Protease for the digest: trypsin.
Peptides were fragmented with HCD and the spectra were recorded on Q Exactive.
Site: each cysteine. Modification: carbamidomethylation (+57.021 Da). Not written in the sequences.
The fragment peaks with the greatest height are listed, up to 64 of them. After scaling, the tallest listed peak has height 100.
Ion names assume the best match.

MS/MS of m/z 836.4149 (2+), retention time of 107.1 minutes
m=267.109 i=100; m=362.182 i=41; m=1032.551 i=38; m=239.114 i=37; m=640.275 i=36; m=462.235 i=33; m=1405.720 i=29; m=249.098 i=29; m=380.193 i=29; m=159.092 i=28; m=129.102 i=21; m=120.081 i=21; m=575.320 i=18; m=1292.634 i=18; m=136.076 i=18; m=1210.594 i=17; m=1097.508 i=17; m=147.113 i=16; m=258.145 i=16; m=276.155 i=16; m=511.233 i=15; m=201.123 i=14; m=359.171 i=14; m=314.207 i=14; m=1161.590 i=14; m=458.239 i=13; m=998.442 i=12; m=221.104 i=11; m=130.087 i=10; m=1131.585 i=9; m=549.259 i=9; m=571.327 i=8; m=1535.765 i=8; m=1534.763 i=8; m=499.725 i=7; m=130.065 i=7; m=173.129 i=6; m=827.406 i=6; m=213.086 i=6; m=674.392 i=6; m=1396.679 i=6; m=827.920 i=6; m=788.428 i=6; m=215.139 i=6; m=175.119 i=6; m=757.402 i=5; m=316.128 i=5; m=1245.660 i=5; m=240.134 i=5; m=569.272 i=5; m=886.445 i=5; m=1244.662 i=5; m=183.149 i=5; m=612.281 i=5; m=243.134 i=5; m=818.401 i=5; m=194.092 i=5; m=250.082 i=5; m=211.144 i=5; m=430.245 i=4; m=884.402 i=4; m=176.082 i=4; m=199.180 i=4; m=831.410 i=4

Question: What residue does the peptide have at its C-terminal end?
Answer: The residue is lysine (K).

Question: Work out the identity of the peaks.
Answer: y1 +K = 147.113, y2 +E = 276.155, y3 +W = 462.235, y4 +L = 575.320, y5 +V = 674.392, y6 +N = 788.428, y8 +PF = 1032.551, y9 +E = 1161.590, y10 +M = 1292.634, y11 +L = 1405.720, y12 +E = 1534.763, b2 +HE = 267.109, b3 +L = 380.193, b4 +M = 511.233, b5 +E = 640.275, b7 +PF = 884.402, b8 +N = 998.442, b8^2+ = 499.725, b9 +V = 1097.508, b9^2+ = 549.259, b10 +L = 1210.594, b11 +W = 1396.679, y1-H2O = 129.102, y1-NH3 = 130.087, y2-H2O = 258.145, b2-H2O = 249.098, b3-H2O = 362.182, a2 = 239.114, a5 = 612.281, parent-H2O^2+ = 827.406, int. EL-CO = 215.139, int. EL = 243.134, int. WE = 316.128, int. PFN = 359.171, int. PFNV = 458.239, int. PFNVL = 571.327, int. PFNVLW = 757.402, imm(F) = 120.081, imm(W) = 159.092, y12 13C = 1535.765

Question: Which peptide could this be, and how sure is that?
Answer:
1. HELMEPFNVLWEK, probability 99%